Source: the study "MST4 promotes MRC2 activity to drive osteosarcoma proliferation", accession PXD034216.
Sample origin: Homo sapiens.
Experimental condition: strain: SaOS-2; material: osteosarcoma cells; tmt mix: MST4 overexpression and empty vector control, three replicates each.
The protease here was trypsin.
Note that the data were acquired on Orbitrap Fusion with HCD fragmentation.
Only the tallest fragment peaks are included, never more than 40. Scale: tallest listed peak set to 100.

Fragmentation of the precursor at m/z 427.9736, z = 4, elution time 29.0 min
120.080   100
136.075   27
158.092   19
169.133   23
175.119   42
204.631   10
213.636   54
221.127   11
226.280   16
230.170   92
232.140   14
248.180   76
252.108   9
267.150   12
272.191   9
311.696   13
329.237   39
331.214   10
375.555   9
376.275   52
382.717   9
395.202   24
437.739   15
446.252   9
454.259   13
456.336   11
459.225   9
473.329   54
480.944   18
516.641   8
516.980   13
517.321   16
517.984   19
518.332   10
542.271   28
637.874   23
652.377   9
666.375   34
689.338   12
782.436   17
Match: [+229.1629]-SHTLNHTFFYGR
Reliability: 99%
Calculated mass: 1707.8684 Da
Precursor error: -1.8 ppm
Intensity explained: 40%
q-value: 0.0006
Observed mass: 1707.865 Da
Residues the ladder does not order: S1-H2, T3-N5, H6-T7
Annotation:
120.080  imm(F)
136.075  imm(Y)
158.092  y_1-NH3+
175.119  y_1+
230.170  tag ion
232.140  y_2+
382.717  b_5-H2O++
395.202  y_3+
454.259  b_2+
542.271  y_4+
689.338  y_5+
782.436  b_5+